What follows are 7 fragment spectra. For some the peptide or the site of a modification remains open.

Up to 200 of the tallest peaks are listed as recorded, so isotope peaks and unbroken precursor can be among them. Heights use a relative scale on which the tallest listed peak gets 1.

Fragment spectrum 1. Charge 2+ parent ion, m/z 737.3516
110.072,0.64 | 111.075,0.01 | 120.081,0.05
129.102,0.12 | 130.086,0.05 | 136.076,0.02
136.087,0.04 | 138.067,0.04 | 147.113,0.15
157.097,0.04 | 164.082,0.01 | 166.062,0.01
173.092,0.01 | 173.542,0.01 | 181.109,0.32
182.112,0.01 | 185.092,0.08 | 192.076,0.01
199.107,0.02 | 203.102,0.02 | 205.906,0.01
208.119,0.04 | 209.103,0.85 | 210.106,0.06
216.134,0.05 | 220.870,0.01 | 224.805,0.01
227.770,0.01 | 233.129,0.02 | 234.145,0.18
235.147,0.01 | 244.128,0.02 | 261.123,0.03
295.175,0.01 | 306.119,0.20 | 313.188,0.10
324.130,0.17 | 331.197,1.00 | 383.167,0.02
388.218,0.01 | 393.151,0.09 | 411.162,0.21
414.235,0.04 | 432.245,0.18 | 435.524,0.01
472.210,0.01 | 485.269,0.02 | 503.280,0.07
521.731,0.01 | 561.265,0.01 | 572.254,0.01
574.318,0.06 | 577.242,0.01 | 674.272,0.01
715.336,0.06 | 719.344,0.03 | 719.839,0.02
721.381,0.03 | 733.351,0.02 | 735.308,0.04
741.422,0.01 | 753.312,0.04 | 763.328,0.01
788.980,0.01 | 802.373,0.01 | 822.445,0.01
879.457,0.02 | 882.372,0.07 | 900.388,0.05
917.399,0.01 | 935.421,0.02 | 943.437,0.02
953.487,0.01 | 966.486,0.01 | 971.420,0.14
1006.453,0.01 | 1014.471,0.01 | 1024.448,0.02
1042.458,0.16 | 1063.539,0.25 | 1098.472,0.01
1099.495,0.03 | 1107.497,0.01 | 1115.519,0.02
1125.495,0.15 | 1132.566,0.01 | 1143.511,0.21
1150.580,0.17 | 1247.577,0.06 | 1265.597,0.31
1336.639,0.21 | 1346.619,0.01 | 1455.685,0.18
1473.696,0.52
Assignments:
110.072: Imm-H
111.075: Imm-H M+1
120.081: Imm-F
129.102: y1-H2O
130.086: y1-NH3
147.113: y1
157.097: int. SP-CO
173.092: int. AT
181.109: a2
182.112: a2 M+1
185.092: int. SP
199.107: int. TP
209.103: b2
210.106: b2 M+1
216.134: y2-H2O
234.145: y2
235.147: y2 M+1
244.128: int. AAT
306.119: b3-H2O
313.188: y3-H2O
324.130: b3
331.197: y3
383.167: a4
393.151: b4-H2O
411.162: b4
414.235: y4-H2O
432.245: y4
485.269: y5-H2O
503.280: y5
521.731: b11 2+
561.265: int. PSGTFA
572.254: b12 2+
574.318: y6
577.242: b6-H2O
721.381: y7
735.308: b8-H2O
753.312: b8
822.445: y8
879.457: y9
882.372: b9-H2O
900.388: b9
966.486: y10
971.420: b10
1024.448: b11-H2O
1042.458: b11
1063.539: y11
1125.495: b12-H2O
1132.566: y12-H2O
1143.511: b12
1150.580: y12
1247.577: y13-H2O
1265.597: y13
1336.639: y14
1473.696: precursor
Candidate: HADSPSGTFAATPSK
Confidence in the match: very high, 99%
Protein match: Ornithine aminotransferase (BJF96_g1823, A0A2J8F4Y4)
Position in protein: 4-18
Residues the ladder does not order: none

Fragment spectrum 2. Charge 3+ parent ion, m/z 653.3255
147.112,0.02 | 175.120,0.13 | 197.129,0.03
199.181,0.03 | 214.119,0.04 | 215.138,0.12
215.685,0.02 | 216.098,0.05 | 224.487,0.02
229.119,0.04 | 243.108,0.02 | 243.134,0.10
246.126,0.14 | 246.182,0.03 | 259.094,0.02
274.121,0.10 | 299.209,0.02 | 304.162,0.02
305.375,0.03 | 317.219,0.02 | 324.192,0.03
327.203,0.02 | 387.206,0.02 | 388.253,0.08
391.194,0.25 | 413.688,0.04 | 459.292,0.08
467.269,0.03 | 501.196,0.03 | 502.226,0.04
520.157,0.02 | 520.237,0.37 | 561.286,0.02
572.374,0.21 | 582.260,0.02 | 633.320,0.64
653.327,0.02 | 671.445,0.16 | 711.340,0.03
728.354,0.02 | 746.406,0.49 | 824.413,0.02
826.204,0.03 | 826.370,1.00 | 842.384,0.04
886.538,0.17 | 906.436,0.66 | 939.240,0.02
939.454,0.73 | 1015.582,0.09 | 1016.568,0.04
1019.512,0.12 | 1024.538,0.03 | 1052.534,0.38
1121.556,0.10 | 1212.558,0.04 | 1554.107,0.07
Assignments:
175.120: y1
197.129: int. PV
215.138: int. LE-CO
229.119: int. DI
243.134: int. LE
246.126: int. LC[+57.0215]-CO
274.121: int. LC[+57.0215]
304.162: y2
387.206: int. ILC[+57.0215]
391.194: y3
413.688: b7 2+
467.269: b4
502.226: y4-H2O
520.237: y4
633.320: y5
653.327: precursor 3+
711.340: b6
746.406: y6
824.413: y13 2+
826.370: b7
906.436: y7
939.454: b8
1019.512: y8
1024.538: a9
1052.534: b9
1212.558: b10
Candidate: [+57.0215]-GPVREDDILC[+57.0215]LLESER
Confidence in the match: moderate, 65%
Next best: something else - very low, 35%

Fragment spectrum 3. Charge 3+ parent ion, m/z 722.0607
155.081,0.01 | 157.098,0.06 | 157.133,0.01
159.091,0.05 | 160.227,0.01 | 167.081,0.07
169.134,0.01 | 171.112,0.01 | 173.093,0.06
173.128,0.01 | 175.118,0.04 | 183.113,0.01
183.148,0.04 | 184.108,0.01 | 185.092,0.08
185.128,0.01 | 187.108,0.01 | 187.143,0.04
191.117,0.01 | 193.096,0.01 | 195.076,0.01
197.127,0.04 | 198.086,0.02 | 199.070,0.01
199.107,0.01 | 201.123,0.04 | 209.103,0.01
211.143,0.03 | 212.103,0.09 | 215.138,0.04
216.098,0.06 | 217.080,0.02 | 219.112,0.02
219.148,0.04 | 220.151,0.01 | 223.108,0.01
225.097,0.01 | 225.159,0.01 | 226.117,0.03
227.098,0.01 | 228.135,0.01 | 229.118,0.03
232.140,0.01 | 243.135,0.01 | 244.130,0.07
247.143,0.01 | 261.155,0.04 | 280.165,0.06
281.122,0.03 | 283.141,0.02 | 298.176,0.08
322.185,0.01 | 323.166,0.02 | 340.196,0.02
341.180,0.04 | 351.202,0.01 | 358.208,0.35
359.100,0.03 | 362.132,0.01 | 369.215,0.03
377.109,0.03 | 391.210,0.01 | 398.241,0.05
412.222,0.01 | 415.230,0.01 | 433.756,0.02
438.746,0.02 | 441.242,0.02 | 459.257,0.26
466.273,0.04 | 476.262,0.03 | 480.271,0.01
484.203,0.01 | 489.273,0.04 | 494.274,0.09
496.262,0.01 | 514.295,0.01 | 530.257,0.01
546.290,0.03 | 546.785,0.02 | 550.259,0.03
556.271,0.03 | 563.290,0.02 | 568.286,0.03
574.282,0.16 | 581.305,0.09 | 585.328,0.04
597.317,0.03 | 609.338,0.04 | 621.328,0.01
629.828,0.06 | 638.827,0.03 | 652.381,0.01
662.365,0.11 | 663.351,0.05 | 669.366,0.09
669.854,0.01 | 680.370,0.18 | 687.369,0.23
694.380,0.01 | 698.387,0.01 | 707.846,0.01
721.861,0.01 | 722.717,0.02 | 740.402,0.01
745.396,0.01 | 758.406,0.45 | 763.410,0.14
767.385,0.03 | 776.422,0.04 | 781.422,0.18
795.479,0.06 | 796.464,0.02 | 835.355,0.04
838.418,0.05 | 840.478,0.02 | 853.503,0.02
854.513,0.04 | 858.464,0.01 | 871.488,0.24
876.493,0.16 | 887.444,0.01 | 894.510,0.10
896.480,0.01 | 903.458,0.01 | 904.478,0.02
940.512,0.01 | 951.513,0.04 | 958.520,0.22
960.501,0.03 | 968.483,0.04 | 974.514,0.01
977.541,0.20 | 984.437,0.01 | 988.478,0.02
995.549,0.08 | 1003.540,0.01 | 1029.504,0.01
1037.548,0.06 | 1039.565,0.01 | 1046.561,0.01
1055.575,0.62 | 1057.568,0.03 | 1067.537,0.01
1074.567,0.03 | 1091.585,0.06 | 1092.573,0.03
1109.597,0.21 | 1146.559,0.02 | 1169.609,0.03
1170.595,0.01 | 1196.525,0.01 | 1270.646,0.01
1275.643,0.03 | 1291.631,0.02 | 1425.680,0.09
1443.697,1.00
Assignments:
155.081: b2-H2O
157.098: int. PS-CO
157.133: int. AL-CO
167.081: int. PS-H2O
171.112: int. TP-CO
173.093: b2
173.128: int. VT-CO
183.113: int. VT-H2O
184.108: int. NP-CO
185.092: int. PS
185.128: int. AL
187.108: int. SV
187.143: int. TL-CO
197.127: int. TL-H2O
198.086: int. TN-H2O
199.070: int. DT-H2O
199.107: int. TP
201.123: int. VT
212.103: int. NP
215.138: int. TL
216.098: int. TN
217.080: int. DT
225.097: int. HS
226.117: b3-H2O
229.118: int. LD
244.130: b3
261.155: y2
280.165: int. PSL-H2O
298.176: int. PSL
340.196: y3-H2O
341.180: y3-NH3
358.208: y3
369.215: int. PSLA
391.210: b8 2+
412.222: int. NPSL
438.746: b9-H2O 2+
441.242: y4-H2O
459.257: y4
476.262: b5-H2O
489.273: b10-H2O 2+
494.274: b5
546.290: b11-H2O 2+
546.785: b11-NH3 2+
556.271: y5-H2O
563.290: b6-H2O
574.282: y5
581.305: b6
638.827: b13-NH3 2+
652.381: a7
662.365: b7-H2O
669.366: y6-H2O
680.370: b7
687.369: y6
740.402: y7-H2O
758.406: y7
763.410: b8-H2O
781.422: b8
871.488: y8
876.493: b9-H2O
894.510: b9
904.478: y17 2+
940.512: y9-H2O
958.520: y9
977.541: b10-H2O
995.549: b10
1055.575: y10
1091.585: b11-H2O
1092.573: b11-NH3
1109.597: b11
1169.609: y11
Candidate: TAALHSVTLTNPSLALDTPNK
Confidence in the match: very high, 99%
Residues the ladder does not order: T1-A2, N20-K21

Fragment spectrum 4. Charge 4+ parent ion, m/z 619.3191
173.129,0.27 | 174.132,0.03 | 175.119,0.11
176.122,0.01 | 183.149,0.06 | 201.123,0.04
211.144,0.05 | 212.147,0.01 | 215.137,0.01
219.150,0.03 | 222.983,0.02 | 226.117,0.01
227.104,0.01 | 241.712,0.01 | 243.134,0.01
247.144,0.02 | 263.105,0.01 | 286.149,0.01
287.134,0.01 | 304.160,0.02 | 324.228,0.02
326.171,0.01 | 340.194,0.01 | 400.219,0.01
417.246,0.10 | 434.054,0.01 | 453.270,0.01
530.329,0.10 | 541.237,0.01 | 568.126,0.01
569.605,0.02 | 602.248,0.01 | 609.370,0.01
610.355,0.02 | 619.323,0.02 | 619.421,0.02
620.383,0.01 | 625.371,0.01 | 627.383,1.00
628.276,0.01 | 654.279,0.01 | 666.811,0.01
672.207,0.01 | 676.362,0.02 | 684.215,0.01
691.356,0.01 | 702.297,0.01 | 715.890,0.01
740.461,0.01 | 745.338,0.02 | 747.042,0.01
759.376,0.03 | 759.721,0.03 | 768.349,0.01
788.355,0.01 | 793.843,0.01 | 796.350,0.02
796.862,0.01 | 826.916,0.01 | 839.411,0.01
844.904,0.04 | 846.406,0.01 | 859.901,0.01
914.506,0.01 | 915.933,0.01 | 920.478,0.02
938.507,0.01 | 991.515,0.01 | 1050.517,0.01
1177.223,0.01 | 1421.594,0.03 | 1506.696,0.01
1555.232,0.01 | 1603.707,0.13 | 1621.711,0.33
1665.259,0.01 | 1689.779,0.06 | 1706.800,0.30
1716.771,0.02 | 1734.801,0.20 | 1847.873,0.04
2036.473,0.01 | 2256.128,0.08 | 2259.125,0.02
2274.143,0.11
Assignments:
173.129: a2
174.132: a2 M+1
175.119: y1
176.122: y1 M+1
183.149: int. LP-CO
201.123: b2
211.144: int. LP
212.147: int. LP M+1
215.137: int. EL-CO
226.117: int. PQ
243.134: int. EL
286.149: y2-H2O
287.134: y2-NH3
304.160: y2
324.228: int. LLP
400.219: y3-NH3
417.246: y3
453.270: int. PLLE
530.329: y4
609.370: y5-H2O
610.355: y5-NH3
619.323: precursor 4+
627.383: y5
654.279: b11 2+
684.215: b6
740.461: y6
745.338: b13-H2O 2+
915.933: b16-NH3 2+
1603.707: b14-H2O
1621.711: b14
1706.800: a15
1716.771: b15-H2O
1734.801: b15
1847.873: b16
2256.128: y19-H2O
2274.143: y19
Candidate: SLSDQDRELPQISNLLPLLER with a calcium ion in place of two protons (+37.947 Da) (unlocalised)
Confidence in the match: low, 40%
Next best: something else - low, 60%

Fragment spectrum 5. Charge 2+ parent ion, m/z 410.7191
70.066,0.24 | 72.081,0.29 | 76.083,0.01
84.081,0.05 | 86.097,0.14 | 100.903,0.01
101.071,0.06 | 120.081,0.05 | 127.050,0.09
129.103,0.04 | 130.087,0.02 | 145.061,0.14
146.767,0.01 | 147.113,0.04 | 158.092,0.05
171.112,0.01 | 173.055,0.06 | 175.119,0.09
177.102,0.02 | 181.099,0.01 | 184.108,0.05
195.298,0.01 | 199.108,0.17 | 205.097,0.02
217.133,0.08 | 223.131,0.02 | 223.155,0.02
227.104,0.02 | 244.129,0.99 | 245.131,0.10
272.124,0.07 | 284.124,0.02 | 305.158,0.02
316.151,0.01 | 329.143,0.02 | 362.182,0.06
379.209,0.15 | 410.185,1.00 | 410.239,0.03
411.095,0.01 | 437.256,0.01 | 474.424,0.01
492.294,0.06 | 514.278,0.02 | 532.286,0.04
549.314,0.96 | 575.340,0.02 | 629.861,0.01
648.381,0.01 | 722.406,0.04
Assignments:
72.081: Imm-V
86.097: Imm-L/I
120.081: Imm-F
145.061: a1
158.092: y1-NH3
171.112: int. GL
173.055: b1
175.119: y1
177.102: int. GF-CO
205.097: int. GF
244.129: a2
245.131: a2 M+1
272.124: b2
305.158: y2-NH3
329.143: b3
362.182: y3-NH3
379.209: y3
492.294: y4
532.286: y5-NH3
549.314: y5
648.381: y6
Candidate: [+57.0215]-DVGLGFR
Confidence in the match: high, 85%
Next best: something else - very low, 15%
Protein match: Small ribosomal subunit protein uS17 N-terminal domain-containing protein (BJF96_g4375, A0A2J8F4N5)
Position in protein: 41-47
Residues the ladder does not order: G5-F6

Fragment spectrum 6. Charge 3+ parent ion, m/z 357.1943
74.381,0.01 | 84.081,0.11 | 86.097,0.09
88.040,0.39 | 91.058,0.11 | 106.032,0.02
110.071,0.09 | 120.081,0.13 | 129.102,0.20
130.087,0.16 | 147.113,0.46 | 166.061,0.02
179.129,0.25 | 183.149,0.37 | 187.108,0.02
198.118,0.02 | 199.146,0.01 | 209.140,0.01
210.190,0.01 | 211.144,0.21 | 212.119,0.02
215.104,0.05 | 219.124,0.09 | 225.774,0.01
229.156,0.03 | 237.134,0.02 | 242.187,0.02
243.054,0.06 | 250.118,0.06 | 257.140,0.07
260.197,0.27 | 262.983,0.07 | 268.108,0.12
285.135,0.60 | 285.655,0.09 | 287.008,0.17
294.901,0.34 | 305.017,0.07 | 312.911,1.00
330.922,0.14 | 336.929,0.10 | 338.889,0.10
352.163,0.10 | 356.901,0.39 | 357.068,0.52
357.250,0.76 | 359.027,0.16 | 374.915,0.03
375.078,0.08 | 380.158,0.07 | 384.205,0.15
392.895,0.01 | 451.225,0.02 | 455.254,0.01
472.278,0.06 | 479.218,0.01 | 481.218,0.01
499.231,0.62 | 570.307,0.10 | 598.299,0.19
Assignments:
84.081: Imm-K-NH3
86.097: Imm-L/I
88.040: Imm-D
110.071: Imm-H
120.081: Imm-F
129.102: y1-H2O
130.087: y1-NH3
147.113: y1
179.129: y3 2+
183.149: int. PL-CO
187.108: int. VD-CO
209.140: int. HV-CO
211.144: int. PL
215.104: int. VD
237.134: int. HV
242.187: y2-H2O
250.118: b4 2+
257.140: a2
260.197: y2
285.135: b2
352.163: int. HVD
384.205: b3
455.254: y4-NH3
472.278: y4
481.218: b4-H2O
499.231: b4
570.307: a5
598.299: b5
Candidate: FHVDVDPLK
Confidence in the match: very high, 99%
Protein match: Uncharacterized protein (BJF96_g3216, A0A2J8F4F9)
Position in protein: 272-280
Residues the ladder does not order: F1-H2

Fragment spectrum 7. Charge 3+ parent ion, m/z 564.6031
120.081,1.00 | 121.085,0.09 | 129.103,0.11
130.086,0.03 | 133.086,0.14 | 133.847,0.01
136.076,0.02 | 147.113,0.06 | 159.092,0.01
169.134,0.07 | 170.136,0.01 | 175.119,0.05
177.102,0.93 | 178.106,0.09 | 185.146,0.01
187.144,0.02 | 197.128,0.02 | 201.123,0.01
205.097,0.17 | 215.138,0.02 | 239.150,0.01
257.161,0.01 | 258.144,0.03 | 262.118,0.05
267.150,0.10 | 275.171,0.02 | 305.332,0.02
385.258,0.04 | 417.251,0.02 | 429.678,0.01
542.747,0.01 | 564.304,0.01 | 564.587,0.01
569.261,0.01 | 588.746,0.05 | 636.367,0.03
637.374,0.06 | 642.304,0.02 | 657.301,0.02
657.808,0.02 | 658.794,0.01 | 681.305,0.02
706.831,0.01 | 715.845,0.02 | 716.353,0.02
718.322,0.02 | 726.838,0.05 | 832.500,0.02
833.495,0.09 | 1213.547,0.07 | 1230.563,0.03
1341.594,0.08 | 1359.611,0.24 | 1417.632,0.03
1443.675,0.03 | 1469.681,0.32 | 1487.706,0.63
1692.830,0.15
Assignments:
120.081: Imm-F
121.085: Imm-F M+1
129.103: y1-H2O
130.086: y1-NH3
147.113: y1
177.102: a2
178.106: a2 M+1
187.144: int. TL-CO
197.128: int. TL-H2O
201.123: int. VT
205.097: b2
215.138: int. TL
257.161: y2-H2O
258.144: y2-NH3
262.118: b3
275.171: y2
715.845: y12 2+
716.353: y12 2+ M+1
1417.632: b13
1487.706: y13
Candidate: GFGFVTLASEELQQK plus a calcium ion in place of two protons (+37.947 Da), site not determined
Confidence in the match: low, 40%
Next best: something else - low, 60%

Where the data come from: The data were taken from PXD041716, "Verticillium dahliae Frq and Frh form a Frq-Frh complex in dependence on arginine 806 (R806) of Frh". Species sampled: Verticillium dahliae JR2. Peptides were generated by digestion with trypsin. Note that the instrument was Q Exactive HF. Where isotope peaks gave a fragment's charge, it was converted to its singly charged m/z.